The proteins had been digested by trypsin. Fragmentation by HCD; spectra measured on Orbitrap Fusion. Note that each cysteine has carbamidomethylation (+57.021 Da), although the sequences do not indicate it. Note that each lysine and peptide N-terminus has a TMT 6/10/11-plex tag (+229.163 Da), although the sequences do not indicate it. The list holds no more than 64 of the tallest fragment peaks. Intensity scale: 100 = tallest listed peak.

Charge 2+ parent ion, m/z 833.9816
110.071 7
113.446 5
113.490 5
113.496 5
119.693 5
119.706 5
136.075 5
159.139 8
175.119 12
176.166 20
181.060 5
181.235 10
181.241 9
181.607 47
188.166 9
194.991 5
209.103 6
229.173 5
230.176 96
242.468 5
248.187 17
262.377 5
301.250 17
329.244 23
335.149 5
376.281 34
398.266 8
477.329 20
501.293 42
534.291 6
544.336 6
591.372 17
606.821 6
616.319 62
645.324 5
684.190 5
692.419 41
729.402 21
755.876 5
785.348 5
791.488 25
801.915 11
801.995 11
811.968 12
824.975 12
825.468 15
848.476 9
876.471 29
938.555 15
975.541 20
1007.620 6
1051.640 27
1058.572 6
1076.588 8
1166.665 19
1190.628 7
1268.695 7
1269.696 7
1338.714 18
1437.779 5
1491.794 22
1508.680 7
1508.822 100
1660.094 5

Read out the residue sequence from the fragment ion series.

The precursor m/z of 833.9816 at charge 2+ translates to a neutral mass of 1665.949 Da.

For the y series, read from the C-terminus and start from water plus a proton (19.018):
y1 376.281: +357.263 = K(+229.16)
y2 477.329: +101.048 = T
y3 591.372: +114.043 = N
y4 692.419: +101.047 = T
y5 791.488: +99.069 = V
y6 938.555: +147.067 = F
y7 1051.640: +113.085 = L/I
y8 1166.665: +115.025 = D
y10 1338.714: +172.049 = a gap, perhaps D + G
Between the last y ion and the whole peptide (MH+): 328.24 = V with the terminal +229.16

Starting from a proton (1.007), the b series reads from the N-terminus:
b1 329.244: +328.237 = V with the terminal +229.16
b3 501.293: +172.049 = a gap, perhaps D + G
b4 616.319: +115.026 = D
b5 729.402: +113.083 = L/I
b6 876.471: +147.069 = F
b7 975.541: +99.070 = V
b8 1076.588: +101.047 = T
b9 1190.628: +114.040 = N
From the end of the b ladder to the whole peptide (MH+, less water): 458.32 = a gap, perhaps K(+229.16) + T

Putting the steps together: V[gap 172.049]DLFVTNTK. This is not a full sequence. Mass does not tell L from I, so L stands for either.

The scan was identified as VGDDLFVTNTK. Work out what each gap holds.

172.049 = GD (calculated 172.048)
The peptide's calculated mass is 1665.934 Da.

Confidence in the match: very strong, 99%
Annotated peaks:
m/z 301.250: a1
m/z 329.244: b1
m/z 376.281: y1
m/z 477.329: y2
m/z 501.293: b3
m/z 591.372: y3
m/z 616.319: b4
m/z 692.419: y4
m/z 729.402: b5
m/z 791.488: y5
m/z 824.975: prec-H2O++
m/z 825.468: prec-NH3++
m/z 848.476: a6
m/z 876.471: b6
m/z 938.555: y6
m/z 975.541: b7
m/z 1051.640: y7
m/z 1058.572: b8-H2O
m/z 1076.588: b8
m/z 1166.665: y8
m/z 1190.628: b9
m/z 1338.714: y10